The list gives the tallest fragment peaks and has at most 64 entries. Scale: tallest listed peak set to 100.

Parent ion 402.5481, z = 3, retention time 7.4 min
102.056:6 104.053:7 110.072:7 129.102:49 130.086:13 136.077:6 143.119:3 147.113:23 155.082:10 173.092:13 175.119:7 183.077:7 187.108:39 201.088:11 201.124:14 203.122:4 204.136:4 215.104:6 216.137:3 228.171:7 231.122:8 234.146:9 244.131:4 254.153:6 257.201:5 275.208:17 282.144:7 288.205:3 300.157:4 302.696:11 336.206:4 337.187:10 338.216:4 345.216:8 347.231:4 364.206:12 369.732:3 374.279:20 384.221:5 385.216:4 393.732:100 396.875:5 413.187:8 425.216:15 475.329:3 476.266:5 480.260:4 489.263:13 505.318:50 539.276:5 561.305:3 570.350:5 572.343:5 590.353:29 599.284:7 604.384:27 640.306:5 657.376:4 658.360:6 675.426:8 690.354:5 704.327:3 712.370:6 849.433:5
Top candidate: DIKHIEEHGK (0.99)
Mods: none; Formula: C52H84N16O17; Theoretical neutral mass: 1204.6200 Da; Error: +2.0 ppm; Share of listed intensity explained: 32%; Measured neutral mass: 1204.622 Da
Fragment assignments: Imm-E (102.056), Imm-H (110.072), y1-H2O (129.102), y1-NH3 (130.086), y1 (147.113), y2-NH3 (187.108), a2 (201.124), y2 (204.136), y9+++ (364.206), parent-NH3+++ (396.875), y7++ (425.216), b4-H2O (476.266), y8-H2O++ (480.260), y8++ (489.263), y5 (599.284), y6 (712.370), y7 (849.433)
Further peaks fit a co-eluting peptide: EAVMVKK/2 at m/z 402.74, with b2 (201.088), y2 (275.208), b3 (300.157), y3 (374.279), y4 (505.318), b6 (658.360), y6 (675.426)

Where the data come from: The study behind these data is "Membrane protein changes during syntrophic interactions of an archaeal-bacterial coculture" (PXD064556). The study covers Nitratidesulfovibrio vulgaris str. Hildenborough and Methanococcus maripaludis S2. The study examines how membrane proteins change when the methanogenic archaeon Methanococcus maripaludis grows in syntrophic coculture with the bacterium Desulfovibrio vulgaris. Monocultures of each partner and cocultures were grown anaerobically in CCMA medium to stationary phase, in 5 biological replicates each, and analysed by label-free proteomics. Experimental condition: treatment: monoculture; material: whole cells; medium: CCMA medium, anaerobic, 37 °C; time: stationary phase. Digestion: trypsin. MS2 spectra: HCD, acquired on Orbitrap Exploris 480.